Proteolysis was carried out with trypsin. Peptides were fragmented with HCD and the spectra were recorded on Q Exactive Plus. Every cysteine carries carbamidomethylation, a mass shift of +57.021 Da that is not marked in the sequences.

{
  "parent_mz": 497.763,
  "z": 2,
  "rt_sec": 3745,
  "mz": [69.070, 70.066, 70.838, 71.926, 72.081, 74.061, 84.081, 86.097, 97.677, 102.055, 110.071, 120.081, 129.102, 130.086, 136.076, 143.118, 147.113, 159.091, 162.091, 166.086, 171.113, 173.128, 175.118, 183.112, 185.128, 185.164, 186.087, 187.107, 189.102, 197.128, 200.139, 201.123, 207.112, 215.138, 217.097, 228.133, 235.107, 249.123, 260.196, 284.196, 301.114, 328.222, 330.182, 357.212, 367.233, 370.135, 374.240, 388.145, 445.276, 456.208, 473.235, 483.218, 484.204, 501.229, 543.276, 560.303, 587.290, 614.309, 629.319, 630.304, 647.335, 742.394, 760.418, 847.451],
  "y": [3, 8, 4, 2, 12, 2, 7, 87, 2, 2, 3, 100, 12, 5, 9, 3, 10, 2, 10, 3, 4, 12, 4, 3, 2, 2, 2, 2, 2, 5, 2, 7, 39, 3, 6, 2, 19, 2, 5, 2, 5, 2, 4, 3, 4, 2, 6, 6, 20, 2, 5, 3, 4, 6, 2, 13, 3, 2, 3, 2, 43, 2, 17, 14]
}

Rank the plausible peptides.
  FSISN[Deamidated]ANIK - confident, 99%

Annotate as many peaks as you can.
- 84.081: K-NH3 immonium
- 86.097: L/I immonium
- 120.081: F immonium
- 129.102: y1-H2O
- 130.086: y1-NH3
- 147.113: y1
- 173.128: internal SI-CO
- 183.112: internal SI-H2O
- 186.087: internal AN
- 200.139: internal NI-CO
- 201.123: internal SI
- 207.112: a2
- 217.097: b2-H2O
- 228.133: internal NI
- 235.107: b2
- 260.196: y2
- 301.114: internal N[Deamidated]AN
- 330.182: b3-H2O
- 357.212: y3-NH3
- 374.240: y3
- 388.145: internal SN[Deamidated]AN
- 445.276: y4
- 543.276: y5-NH3
- 560.303: y5
- 629.319: y6-H2O
- 630.304: y6-NH3
- 647.335: y6
- 760.418: y7
- 847.451: y8

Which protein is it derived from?
Bactericidal permeability-increasing protein (BPI, P17213), residues 109 to 117.

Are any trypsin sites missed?
It has none.

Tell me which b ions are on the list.
b2.